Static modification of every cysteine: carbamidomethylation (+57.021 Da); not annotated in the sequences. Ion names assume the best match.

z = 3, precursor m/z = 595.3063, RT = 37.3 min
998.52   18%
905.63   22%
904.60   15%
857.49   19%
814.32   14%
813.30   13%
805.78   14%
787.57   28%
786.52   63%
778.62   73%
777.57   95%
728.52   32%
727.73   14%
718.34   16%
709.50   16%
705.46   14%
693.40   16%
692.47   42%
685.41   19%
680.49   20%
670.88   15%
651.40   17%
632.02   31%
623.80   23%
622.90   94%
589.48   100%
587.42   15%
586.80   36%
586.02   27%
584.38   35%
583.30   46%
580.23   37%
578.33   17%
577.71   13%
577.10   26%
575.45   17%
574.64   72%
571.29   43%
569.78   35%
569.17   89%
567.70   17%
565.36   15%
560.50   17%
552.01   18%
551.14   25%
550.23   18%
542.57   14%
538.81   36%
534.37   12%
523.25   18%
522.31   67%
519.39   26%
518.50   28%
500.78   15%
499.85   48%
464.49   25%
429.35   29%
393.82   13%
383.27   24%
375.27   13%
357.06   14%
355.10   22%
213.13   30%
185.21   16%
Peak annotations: 375.27 y3 +EAR, 522.31 y4 +F, 685.41 y5 +Y, 393.82 y6++ +T, 857.49 y7 +A, 429.35 y7++, 213.13 b2 +LV, 383.27 b4 +VA, 571.29 b6 +GM, 814.32 b9 +GDA, 464.49 b10++ +L, 998.52 b11 +A, 499.85 b11++, 550.23 b12++ +T, 632.02 b13++ +Y, 705.46 b14++ +F, 805.78 b16++ +EA, 622.90 b13-H2O++, 185.21 a2, 786.52 y6 or y15++, 589.48 precursor-H2O+++, 523.25 y4 iso1
Proposed peptide: LVVAGMGDALATYFEAR (99%)
PTMs: none
Share of listed intensity explained: 38%
Bonds covered: 10 of 16

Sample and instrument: Taxon: Eubacterium limosum. Digestion: trypsin. Instrument: Orbitrap Fusion. Fragments were measured at unit resolution, so match them within 0.5 m/z.